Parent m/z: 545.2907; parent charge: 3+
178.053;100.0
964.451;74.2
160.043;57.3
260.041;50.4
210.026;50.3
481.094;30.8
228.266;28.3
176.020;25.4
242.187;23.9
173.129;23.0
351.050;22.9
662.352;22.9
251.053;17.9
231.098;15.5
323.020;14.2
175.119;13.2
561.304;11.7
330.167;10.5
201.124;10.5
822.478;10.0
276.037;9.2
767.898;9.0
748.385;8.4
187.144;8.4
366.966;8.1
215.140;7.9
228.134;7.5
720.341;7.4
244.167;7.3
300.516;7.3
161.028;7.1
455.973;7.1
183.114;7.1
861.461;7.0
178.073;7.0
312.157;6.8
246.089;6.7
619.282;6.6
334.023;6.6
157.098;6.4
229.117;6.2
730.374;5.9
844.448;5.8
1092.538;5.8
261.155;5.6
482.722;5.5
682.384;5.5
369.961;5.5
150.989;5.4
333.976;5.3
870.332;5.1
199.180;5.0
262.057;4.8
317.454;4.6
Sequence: VTEVLKPFTSNNER, 99%
Modified residues: none | Elemental formula: C71H116N20O24 | Error: +1.9 ppm | Share of listed intensity explained: 21%
Peak identities:
178.053;100.0 ?
964.451;74.2 y8
160.043;57.3 ?
260.041;50.4 ?
210.026;50.3 ?
481.094;30.8 ?
228.266;28.3 ?
176.020;25.4 ?
242.187;23.9 ?
173.129;23.0 a2
351.050;22.9 ?
662.352;22.9 ?
251.053;17.9 ?
231.098;15.5 ?
323.020;14.2 ?
175.119;13.2 y1
561.304;11.7 ?
330.167;10.5 b3
201.124;10.5 b2
822.478;10.0 ?
276.037;9.2 ?
767.898;9.0 y13 2+
748.385;8.4 ?
187.144;8.4 ?
366.966;8.1 ?
215.140;7.9 ?
228.134;7.5 ?
720.341;7.4 ?
244.167;7.3 ?
300.516;7.3 ?
161.028;7.1 ?
455.973;7.1 ?
183.114;7.1 b2-H2O
861.461;7.0 ?
178.073;7.0 ?
312.157;6.8 b3-H2O
246.089;6.7 ?
619.282;6.6 y5
334.023;6.6 ?
157.098;6.4 ?
229.117;6.2 ?
730.374;5.9 b13 2+
844.448;5.8 ?
1092.538;5.8 y9
261.155;5.6 ?
482.722;5.5 ?
682.384;5.5 ?
369.961;5.5 ?
150.989;5.4 ?
333.976;5.3 ?
870.332;5.1 ?
199.180;5.0 ?
262.057;4.8 ?
317.454;4.6 ?

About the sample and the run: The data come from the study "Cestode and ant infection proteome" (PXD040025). The sample analysed here came from Temnothorax nylanderi. The proteins had been digested by trypsin. Instrument = Q Exactive HF; fragmentation = HCD.